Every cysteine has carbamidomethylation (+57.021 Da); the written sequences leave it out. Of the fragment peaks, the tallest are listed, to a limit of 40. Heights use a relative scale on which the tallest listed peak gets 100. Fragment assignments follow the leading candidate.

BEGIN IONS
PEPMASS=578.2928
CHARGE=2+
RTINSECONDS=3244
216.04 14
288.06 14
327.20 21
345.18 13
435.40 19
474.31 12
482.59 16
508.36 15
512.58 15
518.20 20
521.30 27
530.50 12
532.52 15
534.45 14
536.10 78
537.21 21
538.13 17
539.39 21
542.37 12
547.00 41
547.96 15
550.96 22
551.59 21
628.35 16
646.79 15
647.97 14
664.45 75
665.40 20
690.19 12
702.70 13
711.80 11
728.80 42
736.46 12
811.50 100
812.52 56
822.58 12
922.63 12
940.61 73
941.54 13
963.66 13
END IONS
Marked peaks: 216.04 [b(2)], 288.06 [y(2)], 327.20 [b(3)-H2O], 345.18 [b(3)], 435.40 [y(3)], 474.31 [b(4)-H2O], 521.30 [y(8)++], 536.10 [y(4)], 537.21 [y(4) isotope], 664.45 [y(5)], 665.40 [y(5) isotope], 811.50 [y(6)], 812.52 [y(6) isotope], 922.63 [y(7)-H2O], 940.61 [y(7)], 941.54 [y(7) isotope], 963.66 [b(8)-H2O]
Sequences that fit:
  NTEFQTFIR: high
Molecular formula: C52H78N14O16 | Monoisotopic mass: 1154.5720 Da | Intensity explained: 59% | Cleavages seen: 7 of 8 | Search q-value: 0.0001 | Protein's organism: Gallus gallus | Residues whose order the peaks leave open: I8-R9

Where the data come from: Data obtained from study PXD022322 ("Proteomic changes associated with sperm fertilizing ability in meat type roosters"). Biological source: Gallus gallus. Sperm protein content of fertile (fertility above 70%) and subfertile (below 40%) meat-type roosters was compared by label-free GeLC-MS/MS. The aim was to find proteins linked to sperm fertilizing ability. The sample: material: spermatozoa. Proteolytic enzyme: trypsin. Instrument used: LTQ Orbitrap Velos. Expect fragment mass errors of up to 0.5 m/z.